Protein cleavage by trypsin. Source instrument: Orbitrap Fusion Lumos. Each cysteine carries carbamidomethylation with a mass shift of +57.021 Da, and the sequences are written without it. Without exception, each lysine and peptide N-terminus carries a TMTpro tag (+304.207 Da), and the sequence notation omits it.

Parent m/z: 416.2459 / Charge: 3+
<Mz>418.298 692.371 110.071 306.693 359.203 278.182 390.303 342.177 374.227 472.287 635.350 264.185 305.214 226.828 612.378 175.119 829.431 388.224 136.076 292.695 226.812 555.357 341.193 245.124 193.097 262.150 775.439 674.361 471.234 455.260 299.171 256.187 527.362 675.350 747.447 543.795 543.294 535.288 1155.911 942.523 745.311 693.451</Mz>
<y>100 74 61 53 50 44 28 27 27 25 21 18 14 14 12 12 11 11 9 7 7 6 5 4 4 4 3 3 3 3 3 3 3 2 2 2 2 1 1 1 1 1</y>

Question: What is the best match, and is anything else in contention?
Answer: LHGYLPSR (0.99)

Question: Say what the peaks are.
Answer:
175.12 → y1
262.15 → y2
359.20 → y3
472.29 → y4
635.35 → y5
692.37 → y6
829.43 → y7
418.30 → b1
555.36 → b2
278.18 → b2++
612.38 → b3
306.69 → b3++
775.44 → b4
388.22 → b4++
245.12 → y2-NH3
341.19 → y3-H2O
342.18 → y3-NH3
455.26 → y4-NH3
674.36 → y6-H2O
675.35 → y6-NH3
390.30 → a1
527.36 → a2
747.45 → a4
471.23 → int. HGYL
110.07 → immonium H
136.08 → immonium Y
305.21 → tag ion

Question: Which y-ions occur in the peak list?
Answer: y1, y2, y3, y4, y5, y6 and y7.

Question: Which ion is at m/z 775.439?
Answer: m/z: 775.439 | Ion: b4 | Description: the first 4 residues (LHGY), charge 1+